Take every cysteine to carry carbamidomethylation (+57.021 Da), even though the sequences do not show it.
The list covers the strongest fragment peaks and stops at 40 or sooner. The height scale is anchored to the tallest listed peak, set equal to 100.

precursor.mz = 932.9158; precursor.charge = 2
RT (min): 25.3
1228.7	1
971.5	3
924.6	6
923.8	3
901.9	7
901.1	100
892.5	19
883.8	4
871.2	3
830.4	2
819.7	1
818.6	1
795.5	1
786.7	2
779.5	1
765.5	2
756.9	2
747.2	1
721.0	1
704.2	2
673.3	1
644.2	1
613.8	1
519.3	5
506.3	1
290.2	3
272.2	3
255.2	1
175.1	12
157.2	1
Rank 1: RDAM[Oxidation]FAGEHINTSEDR
How sure: near certain
Chemical formula: C75H117N25O29S
Theoretical neutral mass: 1863.8170 Da
Precursor mass error: +0.0 ppm
Share of listed intensity explained: 12%
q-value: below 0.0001
Species: Mycolicibacterium smegmatis
Precursor neutral mass: 1863.817 Da
Annotation:
mz,ion
175.1,y1
255.2,b2-NH3
290.2,y2
506.3,y4
923.8,precursor-H2O++
971.5,y8

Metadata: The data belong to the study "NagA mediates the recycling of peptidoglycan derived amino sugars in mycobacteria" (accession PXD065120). Taxonomy: Mycolicibacterium smegmatis. Sample details: material: whole cells; medium: Middlebrook 7H9; time: mid-exponential phase (OD600 0.8); genotype: wild type. Protein cleavage by trypsin. Mass spectrometer used: Orbitrap Fusion. Fragments were measured at unit resolution, so match them within 0.5 m/z.